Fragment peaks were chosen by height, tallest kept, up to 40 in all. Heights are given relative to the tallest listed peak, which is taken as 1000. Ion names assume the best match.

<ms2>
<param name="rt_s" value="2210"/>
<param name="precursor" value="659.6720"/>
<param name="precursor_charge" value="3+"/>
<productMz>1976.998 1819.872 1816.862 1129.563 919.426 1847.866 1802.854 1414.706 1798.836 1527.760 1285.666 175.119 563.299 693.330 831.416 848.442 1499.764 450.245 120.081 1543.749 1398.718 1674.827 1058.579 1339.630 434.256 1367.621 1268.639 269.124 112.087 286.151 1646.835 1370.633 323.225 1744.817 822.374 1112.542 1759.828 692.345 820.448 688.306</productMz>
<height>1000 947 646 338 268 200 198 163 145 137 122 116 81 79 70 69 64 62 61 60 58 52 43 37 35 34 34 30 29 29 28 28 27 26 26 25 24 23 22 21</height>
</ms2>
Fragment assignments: y1 at 175.119 | y3 at 450.245 | y5 at 693.330 | y6 at 822.374 | y7 at 919.426 | y9 at 1129.563 | y10 at 1285.666 | y11 at 1414.706 | y12 at 1543.749 | b1 at 434.256 | b2 at 563.299 | b3 at 692.345 | b4 at 848.442 | b6 at 1058.579 | b9 at 1398.718 | b10 at 1527.760 | b11 at 1674.827 | y2-NH3 at 286.151 | y9-NH3 at 1112.542 | y10-NH3 at 1268.639 | b4-NH3 at 831.416 | a4 at 820.448 | a10 at 1499.764 | a11 at 1646.835 | parent at 1976.998 | imm. R-NH3 at 112.087 | imm. F at 120.081
Putative peptide: [+304.2071]-EEERPLPENEFQR
P(correct): 0.99
Modified residues: a TMTpro tag on the N-terminus | Molecular formula: C79[13C]7H134N22[15N]2O29 | Mass error: +0.9 ppm | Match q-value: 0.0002 | Taxon: Rattus norvegicus

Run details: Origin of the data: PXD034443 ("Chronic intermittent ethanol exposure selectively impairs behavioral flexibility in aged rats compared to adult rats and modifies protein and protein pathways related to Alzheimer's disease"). The sample analysed here came from Rattus norvegicus. The proteins were cleaved with trypsin. Mass spectrometer used: Q Exactive HF.